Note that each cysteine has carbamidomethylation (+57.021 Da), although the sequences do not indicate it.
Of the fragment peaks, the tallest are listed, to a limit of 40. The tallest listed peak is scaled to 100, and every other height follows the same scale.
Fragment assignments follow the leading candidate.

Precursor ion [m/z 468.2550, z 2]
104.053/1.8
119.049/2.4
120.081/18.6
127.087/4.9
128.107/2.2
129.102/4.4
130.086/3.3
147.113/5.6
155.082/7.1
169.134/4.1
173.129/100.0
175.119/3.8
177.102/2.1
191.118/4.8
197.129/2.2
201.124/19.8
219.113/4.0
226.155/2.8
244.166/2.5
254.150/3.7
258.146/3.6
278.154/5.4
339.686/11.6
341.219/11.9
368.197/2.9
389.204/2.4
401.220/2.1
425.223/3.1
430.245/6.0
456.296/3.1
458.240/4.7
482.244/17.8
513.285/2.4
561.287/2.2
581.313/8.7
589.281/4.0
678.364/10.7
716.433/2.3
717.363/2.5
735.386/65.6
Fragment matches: [(147.113, "y1"), (278.154, "y2"), (425.223, "y3"), (482.244, "y4"), (581.313, "y5"), (678.364, "y6"), (339.686, "y6^2"), (735.386, "y7"), (368.197, "y7^2"), (201.124, "b2"), (258.146, "b3"), (129.102, "y1-18"), (130.086, "y1-17"), (173.129, "a2"), (127.087, "int GP-28"), (155.082, "int GP"), (169.134, "int PV-28"), (197.129, "int PV"), (254.150, "int GPV"), (401.220, "int PVGF"), (104.053, "immonium M"), (120.081, "immonium F")]
Assignment: SLGPVGFMK
Certainty: almost certain
Chemical formula: C43H70N10O11S
Monoisotopic mass: 934.4946 Da
Precursor mass error: +0.9 ppm
Observed mass: 934.495 Da
Order taken from the database: S1-L2

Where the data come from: Sample organism: Homo sapiens. The sample: method: Q Exactive, LC-MS/MS. The peptides result from digestion with trypsin. Fragmentation was carried out by HCD.